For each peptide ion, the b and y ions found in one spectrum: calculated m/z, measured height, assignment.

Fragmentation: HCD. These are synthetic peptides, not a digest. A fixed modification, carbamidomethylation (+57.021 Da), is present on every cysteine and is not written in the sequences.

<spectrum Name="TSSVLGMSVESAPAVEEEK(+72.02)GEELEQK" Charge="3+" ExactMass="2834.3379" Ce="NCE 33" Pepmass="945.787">
<m_z>147.113 275.171 375.187 404.214 517.298 646.341 832.405 843.907 1032.521 1161.563 1290.606 1419.649 1686.807</m_z>
<h>3557 3301 1449 1650 2462 1790 10000 1541 4253 1960 3047 3669 2649</h>
<ion>"y1" "y2" "b4" "y3" "y4" "y5" "y7" "y14^2" "y8" "y9" "y10" "y11" "y14"</ion>
</spectrum>

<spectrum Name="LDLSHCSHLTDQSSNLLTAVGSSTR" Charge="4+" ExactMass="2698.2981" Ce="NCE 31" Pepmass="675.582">
<m_z>175.119 229.118 276.167 303.664 339.182 342.202 363.199 389.706 429.234 446.248 450.231 469.882 475.711 498.893 507.252 565.918 566.293 582.777 603.613 606.321 640.290 641.307 674.990 677.358 704.320 726.324 731.692 747.836 768.387 778.405 791.352 813.356 848.373 875.453 891.489 904.915 950.415 961.457 1004.573 1011.981 1047.500 1063.499 1118.616 1164.547 1279.574 1494.664 1581.696</m_z>
<h>1115 1553 291 484 190 533 366 275 270 286 1858 83 336 171 10000 222 312 294 459 5796 482 199 414 3425 1743 240 125 718 40 7593 1306 85 6870 156 856 3496 445 898 89 126 195 60 32 175 329 86 50</h>
<ion>"y1" "b2" "y2" "y6^2" "y7^2" "b3" "y3" "y8^2" "b4" "y9^2" "y4" "b12^3" "b8^2" "b13^3" "y5" "b15^3" "b5" "b10^2" "b16^3" "y6" "b11^2" "b17^3" "b18^3" "y7" "b12^2" "b6" "b20^3" "b13^2" "y15^2" "y8" "b14^2" "b7" "b15^2" "y17^2" "y9" "b16^2" "b8" "b17^2" "y10" "b18^2" "b19^2" "b9" "y11" "b10" "b11" "b13" "b14"</ion>
</spectrum>

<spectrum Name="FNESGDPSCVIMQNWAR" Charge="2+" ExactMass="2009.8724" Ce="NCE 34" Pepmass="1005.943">
<m_z>175.119 246.156 262.119 391.161 432.235 546.278 674.337 681.326 805.377 918.461 1017.530 1177.561 1264.593 1361.645 1476.672 1533.694 1620.726 1749.768</m_z>
<h>2046 928 3809 1137 724 1488 1711 275 3298 3608 1521 1918 1239 10000 353 765 837 297</h>
<ion>"y1" "y2" "b2" "b3" "y3" "y4" "y5" "y11^2" "y6" "y7" "y8" "y9" "y10" "y11" "y12" "y13" "y14" "y15"</ion>
</spectrum>

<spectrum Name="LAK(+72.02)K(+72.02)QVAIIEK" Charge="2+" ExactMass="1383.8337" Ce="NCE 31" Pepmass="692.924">
<m_z>147.113 185.128 276.155 357.213 385.245 389.239 406.747 442.266 502.324 555.350 573.361 585.361 600.864 636.382 672.429 713.419 800.488 812.488 883.525 996.609 1000.604 1109.693 1200.720 1238.735 1271.757</m_z>
<h>7720 3381 8340 139 10000 7129 436 859 1603 180 4404 2428 6167 759 2233 604 7007 1245 755 820 7217 319 1002 40 338</h>
<ion>"y1" "b2" "y2" "b5^2" "b3" "y3" "b6^2" "b7^2" "y4" "b9^2" "y5" "b4" "y9^2" "y10^2" "y6" "b5" "y7" "b6" "b7" "b8" "y8" "b9" "y9" "b10" "y10"</ion>
</spectrum>

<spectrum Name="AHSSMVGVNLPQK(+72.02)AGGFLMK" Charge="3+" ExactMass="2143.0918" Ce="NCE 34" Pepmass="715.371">
<m_z>147.113 209.103 278.153 296.135 335.652 383.167 385.187 391.237 442.208 498.750 514.208 526.284 538.306 574.810 595.327 611.306 613.276 631.352 652.349 670.298 723.386 769.366 883.409 923.502 968.505 1051.560 1148.613 1221.604 1261.697 1375.740</m_z>
<h>2032 2001 1621 853 227 729 420 883 246 436 1807 235 445 5278 526 481 2871 249 3228 5034 4221 3604 6260 3008 375 953 10000 446 327 273</h>
<ion>"y1" "b2" "y2" "b3" "b7^2" "b4" "b8^2" "y3" "b9^2" "b10^2" "b5" "y9^2" "y4" "y10^2" "y5" "b12^2" "b6" "y11^2" "y6" "b7" "y7" "b8" "b9" "y8" "y18^2" "y9" "y10" "b12" "y11" "y12"</ion>
</spectrum>

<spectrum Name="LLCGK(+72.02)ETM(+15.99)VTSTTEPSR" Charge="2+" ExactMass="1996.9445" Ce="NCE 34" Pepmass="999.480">
<m_z>175.119 227.175 359.204 444.228 488.246 589.294 690.342 777.374 878.421 977.490 1124.525 1225.573 1354.615</m_z>
<h>6646 1956 10000 1151 1060 1484 2815 4092 7295 4009 1715 2886 3142</h>
<ion>"y1" "b2" "y3" "b4" "y4" "y5" "y6" "y7" "y8" "y9" "y10" "y11" "y12"</ion>
</spectrum>

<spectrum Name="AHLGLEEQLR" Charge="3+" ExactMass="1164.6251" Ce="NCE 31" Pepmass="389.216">
<m_z>144.605 161.597 175.119 190.108 208.634 209.103 246.650 273.156 288.203 322.187 337.677 375.693 379.209 416.262 479.272 492.293 545.304 621.336 674.347 750.378 844.452 878.437</m_z>
<h>36 27 8306 370 441 4294 32 597 6353 3196 55 322 9443 8906 82 7920 10000 4734 931 688 38 43</h>
<ion>"y2^2" "b3^2" "y1" "b4^2" "y3^2" "b2" "b5^2" "y4^2" "y2" "b3" "y5^2" "b7^2" "b4" "y3" "y8^2" "b5" "y4" "b6" "y5" "b7" "y7" "b8"</ion>
</spectrum>

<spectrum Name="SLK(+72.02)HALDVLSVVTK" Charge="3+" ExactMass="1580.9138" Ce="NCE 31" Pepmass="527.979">
<m_z>147.113 201.123 248.160 269.653 305.171 323.710 347.229 373.245 419.227 446.297 468.761 533.329 538.298 568.819 591.348 609.336 618.353 646.413 691.406 722.420 745.482 837.446 860.509 936.515 1049.599 1136.631</m_z>
<h>5122 4011 4839 143 1591 281 1935 922 2195 2620 848 9658 2834 648 1981 3809 520 6279 2280 732 799 10000 2625 3499 445 324</h>
<ion>"y1" "b2" "y2" "b4^2" "b5^2" "y6^2" "y3" "y7^2" "b7^2" "y4" "b8^2" "y5" "b4" "b10^2" "y11^2" "b5" "b11^2" "y6" "y12^2" "b6" "y7" "b7" "y8" "b8" "b9" "b10"</ion>
</spectrum>

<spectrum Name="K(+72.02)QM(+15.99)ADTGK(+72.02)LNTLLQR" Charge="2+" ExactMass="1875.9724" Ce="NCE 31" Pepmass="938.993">
<m_z>175.119 303.178 329.182 416.262 476.217 529.346 547.254 567.279 624.300 630.393 662.281 744.436 763.329 820.351 838.935 857.520 1020.467 1057.636 1114.658 1133.551 1215.706 1247.594 1330.733 1348.641 1401.770 1461.725 1548.805 1676.864</m_z>
<h>5015 3916 10000 5176 3333 1975 1069 457 154 1914 1420 4399 261 509 249 3423 231 1164 4878 42 4353 282 4255 25 4077 188 2125 59</h>
<ion>"y1" "y2" "b2" "y3" "b3" "y4" "b4" "b9^2" "b10^2" "y5" "b5" "y6" "b6" "b7" "y14^2" "y7" "b8" "y8" "y9" "b9" "y10" "b10" "y11" "b11" "y12" "b12" "y13" "y14"</ion>
</spectrum>